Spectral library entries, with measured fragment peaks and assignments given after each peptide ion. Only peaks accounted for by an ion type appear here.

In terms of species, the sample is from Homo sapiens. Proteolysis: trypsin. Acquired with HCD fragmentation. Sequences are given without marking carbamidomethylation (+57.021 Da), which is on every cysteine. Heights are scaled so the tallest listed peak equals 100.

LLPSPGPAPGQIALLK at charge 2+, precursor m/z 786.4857
BEGIN PEAKS
mz: 129.103; rel: 2; id: y1-H2O
mz: 147.114; rel: 4; id: y1
mz: 155.082; rel: 4; id: int(PG)
mz: 157.098; rel: 4; id: int(PS-CO)
mz: 185.093; rel: 12; id: int(PS)
mz: 199.181; rel: 8; id: a2
mz: 227.176; rel: 6; id: b2
mz: 260.198; rel: 3; id: y2
mz: 323.173; rel: 9; id: int(PGPA)
mz: 339.168; rel: 4; id: int(PSPG)
mz: 420.273; rel: 4; id: y8^2+
mz: 444.320; rel: 2; id: y4
mz: 504.319; rel: 10; id: y10^2+
mz: 507.262; rel: 3; id: int(PSPGPA)
mz: 532.828; rel: 3; id: y11^2+
mz: 581.356; rel: 100; id: y12^2+
mz: 624.873; rel: 9; id: y13^2+
mz: 664.395; rel: 3; id: y14-H2O^2+
mz: 673.399; rel: 43; id: y14^2+
mz: 729.941; rel: 4; id: y15^2+
mz: 839.539; rel: 24; id: y8
mz: 910.574; rel: 2; id: y9
mz: 1007.629; rel: 10; id: y10
mz: 1064.651; rel: 10; id: y11
mz: 1161.704; rel: 21; id: y12
mz: 1248.740; rel: 4; id: y13
mz: 1345.792; rel: 7; id: y14
END PEAKS
Confidence in the match: 0.99